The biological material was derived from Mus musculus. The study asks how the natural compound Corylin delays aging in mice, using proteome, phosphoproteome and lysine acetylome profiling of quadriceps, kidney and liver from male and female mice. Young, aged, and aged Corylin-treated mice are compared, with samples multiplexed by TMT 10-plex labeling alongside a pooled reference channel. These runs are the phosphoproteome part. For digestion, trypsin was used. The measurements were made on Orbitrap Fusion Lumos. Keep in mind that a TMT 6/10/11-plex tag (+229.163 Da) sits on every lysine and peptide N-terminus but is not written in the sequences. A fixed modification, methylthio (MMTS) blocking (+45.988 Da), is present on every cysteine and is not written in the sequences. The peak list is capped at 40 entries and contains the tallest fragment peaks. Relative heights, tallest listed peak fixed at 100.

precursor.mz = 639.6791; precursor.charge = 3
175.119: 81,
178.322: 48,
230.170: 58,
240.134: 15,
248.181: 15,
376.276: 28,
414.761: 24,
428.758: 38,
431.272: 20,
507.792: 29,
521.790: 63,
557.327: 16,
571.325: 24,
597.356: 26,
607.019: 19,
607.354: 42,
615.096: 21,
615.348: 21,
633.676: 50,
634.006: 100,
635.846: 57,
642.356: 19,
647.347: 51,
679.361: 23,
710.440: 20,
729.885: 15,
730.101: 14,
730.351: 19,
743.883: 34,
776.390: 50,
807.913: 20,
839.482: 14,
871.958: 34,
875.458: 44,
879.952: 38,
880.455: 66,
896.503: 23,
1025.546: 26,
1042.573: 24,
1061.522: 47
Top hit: VRDLEGELESEVR[Deamidated]R
How sure: 0.40
Competing matches: none of these 0.60
Neutral mass: 1916.015 Da
Labelled peaks: 175.12 [y1] | 230.17 [cleaved tag] | 431.27 [y3] | 571.33 [b8++] | 633.68 [parent-H2O+++] | 634.01 [parent-NH3+++] | 635.85 [b9++] | 647.35 [y5] | 679.36 [b10++] | 743.88 [b11++] | 776.39 [y6] | 871.96 [b13++]